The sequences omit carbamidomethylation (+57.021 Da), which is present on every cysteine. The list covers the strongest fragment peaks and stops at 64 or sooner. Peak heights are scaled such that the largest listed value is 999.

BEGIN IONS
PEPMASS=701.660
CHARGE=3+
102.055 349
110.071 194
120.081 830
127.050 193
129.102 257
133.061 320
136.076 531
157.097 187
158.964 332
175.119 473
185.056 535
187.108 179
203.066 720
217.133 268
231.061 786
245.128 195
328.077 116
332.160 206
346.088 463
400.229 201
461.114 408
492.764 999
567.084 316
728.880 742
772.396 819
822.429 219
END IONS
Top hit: DDDDVSPFLDGLEERPQR
ID confidence: 0.90
Modified residues: none; Formula: C88H135N25O35; Theoretical neutral mass: 2101.9552 Da; Matched intensity: 72%; Backbone bonds with an ion: 8 of 17; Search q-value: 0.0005; Source protein: Proteasome subunit alpha type-1 (Psma1, P18420); Position in protein: 225-242; Protein's organism: Rattus norvegicus; Peptide ends: one end was not made by the enzyme
Peak assignments: 102.055 -> E immonium, 120.081 -> F immonium, 175.119 -> y1, 187.108 -> VS internal, 203.066 -> a2, 217.133 -> PF-CO internal, 231.061 -> b2, 245.128 -> PF internal, 328.077 -> b3-H2O, 332.160 -> SPF internal, 346.088 -> b3, 400.229 -> y3, 461.114 -> b4, 492.764 -> y8²⁺, 728.880 -> y12²⁺, 772.396 -> y13²⁺

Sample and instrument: Species of origin: Rattus norvegicus. Sample conditions: method: nanoLC-MS/MS, data-dependent acquisition, label-free. Enzymatic digestion was performed using trypsin.